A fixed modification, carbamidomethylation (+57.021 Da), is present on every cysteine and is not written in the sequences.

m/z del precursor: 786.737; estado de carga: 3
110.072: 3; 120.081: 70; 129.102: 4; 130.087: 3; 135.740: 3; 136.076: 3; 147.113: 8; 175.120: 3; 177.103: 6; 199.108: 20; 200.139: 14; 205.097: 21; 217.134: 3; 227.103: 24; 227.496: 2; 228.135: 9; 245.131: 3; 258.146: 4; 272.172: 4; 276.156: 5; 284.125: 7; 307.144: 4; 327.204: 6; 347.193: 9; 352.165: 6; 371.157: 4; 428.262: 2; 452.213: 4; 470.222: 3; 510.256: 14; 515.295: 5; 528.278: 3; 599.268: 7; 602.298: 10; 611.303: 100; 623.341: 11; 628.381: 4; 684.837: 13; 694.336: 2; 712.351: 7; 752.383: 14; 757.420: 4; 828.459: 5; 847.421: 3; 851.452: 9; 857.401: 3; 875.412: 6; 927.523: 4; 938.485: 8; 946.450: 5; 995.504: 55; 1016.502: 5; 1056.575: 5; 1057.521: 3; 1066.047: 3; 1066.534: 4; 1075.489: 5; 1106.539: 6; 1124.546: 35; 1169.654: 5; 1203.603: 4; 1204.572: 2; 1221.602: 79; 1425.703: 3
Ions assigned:
175.120,y1+ +R
272.172,y2+ +P
428.262,y4+ +GV
515.295,y5+ +S
628.381,y6+ +L
757.420,y7+ +E
828.459,y8+ +A
927.523,y9+ +V
1056.575,y10+ +E
1169.654,y11+ +L
1016.502,y18++
1066.047,y19++ +V
228.135,b2+ +NL
327.204,b3+ +V
1057.521,y19-NH3++
857.401,b15-NH3++
200.139,a2+
258.146,int(LSG)
120.081,immonium F
ID: NLVFEDNDNKLEVAELSGVPR [0.99]
Mods: none
Bonds covered: 12 of 20
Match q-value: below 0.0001
Source protein: Plakophilin-2 (PKP2, A4IF71)
Stretches of unproven order: N1-L2, F4-K10, G18-V19
Another precursor seems to contribute: FGFPEGSVELYAEK (2+), giving y1+ 147.113, b2+ 205.097, y2+ 276.156, y3+ 347.193, b3+ 352.165, y4+ 510.256, y5+ 623.341, y6+ 752.383, y7+ 851.452, y8+ 938.485, y9+ 995.504, y10+ 1124.546, y11+ 1221.602

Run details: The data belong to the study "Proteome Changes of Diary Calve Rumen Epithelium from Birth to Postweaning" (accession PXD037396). This one is from Bos taurus. The study follows how the rumen epithelium of dairy calves changes in protein make-up from birth to after weaning. Male Holstein calves were sampled at day 0, 30, 60 and 90 of age, five per age. Their rumen epithelium was profiled by label-free shotgun proteomics. Experimental condition: strain: Holstein; material: rumen epithelium. Protein digestion was performed with trypsin. Acquisition: HCD on Q Exactive HF.